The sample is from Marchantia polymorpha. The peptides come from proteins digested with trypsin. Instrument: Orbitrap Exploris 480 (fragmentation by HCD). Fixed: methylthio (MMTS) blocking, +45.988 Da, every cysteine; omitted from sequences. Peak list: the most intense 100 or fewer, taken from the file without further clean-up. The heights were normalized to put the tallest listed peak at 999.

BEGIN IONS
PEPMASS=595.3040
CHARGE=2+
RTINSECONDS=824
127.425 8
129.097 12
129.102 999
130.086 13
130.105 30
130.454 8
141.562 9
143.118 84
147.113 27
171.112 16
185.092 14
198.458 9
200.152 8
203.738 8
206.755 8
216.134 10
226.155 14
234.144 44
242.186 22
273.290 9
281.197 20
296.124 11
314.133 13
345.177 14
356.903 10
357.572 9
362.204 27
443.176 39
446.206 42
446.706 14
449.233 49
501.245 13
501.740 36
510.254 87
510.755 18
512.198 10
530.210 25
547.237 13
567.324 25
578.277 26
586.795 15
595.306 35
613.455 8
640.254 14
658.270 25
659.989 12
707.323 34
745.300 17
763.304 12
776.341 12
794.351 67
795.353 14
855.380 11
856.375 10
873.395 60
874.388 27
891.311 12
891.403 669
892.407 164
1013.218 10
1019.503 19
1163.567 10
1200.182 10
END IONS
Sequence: GLKPSEESQSK, secure
Modified residues: none; Elemental formula: C49H84N14O20; Precursor mass error: -4.4 ppm; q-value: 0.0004; Protein match: LysM domain-containing protein (AXG93_4448s1050, A0A176VD03); Residues: 1654-1664; Organism: Marchantia polymorpha; Measured neutral mass: 1188.593 Da; Order not shown by the fragments: G1-L2
Peak labels:
* 129.102 = y1-H2O
* 130.086 = y1-NH3
* 130.105 = y1-H2O M+1
* 143.118 = a2
* 147.113 = y1
* 171.112 = b2
* 185.092 = int PS
* 216.134 = y2-H2O
* 226.155 = int KP
* 234.144 = y2
* 242.186 = int LK
* 281.197 = b3-H2O
* 296.124 = int PSE-H2O
* 314.133 = int PSE
* 345.177 = y3-NH3
* 362.204 = y3
* 443.176 = int PSEE
* 446.206 = y8(2+)
* 446.706 = y8(2+) M+1
* 449.233 = y4
* 501.245 = y9-H2O(2+)
* 501.740 = y9-NH3(2+)
* 510.254 = y9(2+)
* 510.755 = y9(2+) M+1
* 530.210 = int PSEES
* 578.277 = y5
* 586.795 = precursor-NH3(2+)
* 595.306 = precursor(2+)
* 658.270 = int PSEESQ
* 707.323 = y6
* 776.341 = y7-H2O
* 794.351 = y7
* 795.353 = y7 M+1
* 873.395 = y8-H2O
* 891.403 = y8
* 892.407 = y8 M+1
* 1019.503 = y9